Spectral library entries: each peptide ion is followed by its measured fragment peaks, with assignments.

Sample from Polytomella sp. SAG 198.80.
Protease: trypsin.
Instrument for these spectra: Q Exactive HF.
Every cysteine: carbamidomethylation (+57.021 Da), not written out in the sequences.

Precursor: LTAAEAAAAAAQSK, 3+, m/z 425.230
115.087   38, 120.081   17, 129.102   43 y1-H2O+, 130.086   18 y1-NH3+, 133.043   43
136.076   16, 147.113   46 y1+, 171.113   20, 173.092   35 y3-NH3++, 175.119   18
183.076   18, 197.128   27 b2-H2O+, 199.181   385, 201.087   79, 211.122   23
213.161   22, 214.119   52 int(AAA), 215.139   50 b2+, 216.135   30 y2-H2O+, 227.175   64
234.145   124 y2+, 237.707   18, 246.125   40, 268.167   61 b3-H2O+, 270.106   26
272.124   88 int(AAE), 274.121   59, 285.155   28 int(AAAA), 289.134   54, 303.904   69
307.143   459, 314.172   121, 325.149   33, 328.188   28, 339.201   41 b4-H2O+
345.176   117 y3-NH3+, 355.161   40, 357.216   61 b4+, 362.203   94 y3+, 386.204   40 y9-NH3++
396.189   57, 398.205   43, 410.239   52, 420.227   183, 433.239   226 y4+
444.211   77, 450.233   72 y10-H2O++, 468.245   69 b5-H2O+, 486.260   76 b5+, 491.265   245
497.237   68, 504.277   688 y5+, 512.268   82, 539.279   117 b6-H2O+, 575.316   693 y6+
602.296   341, 610.321   87 b7-H2O+, 620.307   573, 621.310   999, 628.333   175 b7+
646.352   462 y7+, 676.414   273, 734.392   347, 922.147   159
Estimated confidence: very strong, 99%

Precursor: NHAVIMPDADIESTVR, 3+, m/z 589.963
120.081   32, 127.087   159, 129.102   49, 136.076   31, 147.113   49
175.090   190, 175.118   74 y1+, 187.108   55, 200.139   42, 201.129   59
203.085   82, 213.086   93, 252.109   55 b2+, 260.197   223, 263.070   29
284.124   28 int(PDA), 288.203   171, 323.146   195 b3+, 326.172   65, 374.101   169
375.226   51, 392.111   61, 399.150   108 int(PDAD), 405.188   37 b4-NH3+, 422.214   343 b4+
433.204   68, 447.734   35, 454.268   30, 459.195   56, 462.267   222 y4+
472.277   758, 481.732   61, 505.200   36, 507.301   58 a5+, 518.267   43 b5-NH3+
535.300   452 b5+, 555.359   154, 557.364   55, 573.298   93 y5-H2O+, 585.358   158
601.293   48, 603.355   52, 606.322   49, 615.363   68, 638.350   58
666.338   221 b6+, 668.400   75, 704.394   371 y6+, 718.407   91, 732.394   205
757.340   75, 768.353   78, 783.416   342, 819.409   356 y7+, 847.428   642
864.395   241, 890.460   139 y8+, 894.456   176, 912.466   801, 948.474   321
962.468   245, 976.464   999, 1005.479   401 y9+, 1102.533   410 y10+
Estimated confidence: very strong, 99%

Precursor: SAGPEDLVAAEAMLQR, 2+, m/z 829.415
175.119   21 y1+, 303.198   34, 342.129   25 int(PED), 399.150   49 int(GPED), 455.216   25 int(PEDL)
491.176   49, 514.298   89, 534.218   19, 539.207   67 b6-H2O+, 547.299   25 y4+
551.244   26, 554.275   28, 562.215   30, 578.278   20, 599.836   90
618.341   91 y5+, 635.354   49, 642.394   42, 652.295   60 b7-H2O+, 654.317   36
663.282   29, 664.317   34, 670.301   49 b7+, 690.323   32, 706.333   19
720.308   175, 722.372   34, 731.352   24, 741.470   23, 747.382   162 y6+
750.365   37, 760.372   21, 767.397   19, 769.365   29 b8+, 774.392   76
778.392   23, 787.345   19, 791.343   172, 808.386   40, 818.417   374 y7+
822.407   74 b9-H2O+, 832.386   57, 837.391   41, 862.379   96, 872.498   61
880.437   436, 889.454   999 y8+, 908.410   46, 917.433   30, 928.447   71
963.425   86, 973.476   35, 979.449   100, 988.523   776 y9+, 994.524   175
1003.504   33, 1050.464   251, 1101.612   377 y10+, 1149.516   110, 1180.602   128
1192.494   80, 1198.661   598, 1216.632   320 y11+, 1269.682   161
Estimated confidence: very strong, 99%

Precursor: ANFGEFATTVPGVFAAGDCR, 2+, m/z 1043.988
335.149   78 y2+, 502.193   13 b5-NH3+, 578.229   12 y5+, 603.254   16, 621.268   11
649.265   48 y6+, 720.302   34 b7-NH3+, 737.322   15 b7+, 796.338   61 y7+, 1032.454   34 y10-NH3+
1049.481   999 y10+, 1148.557   155 y11+, 1249.592   225 y12+, 1350.639   330 y13+, 1421.685   210 y14+
1568.741   197 y15+
Estimated confidence: very strong, 99%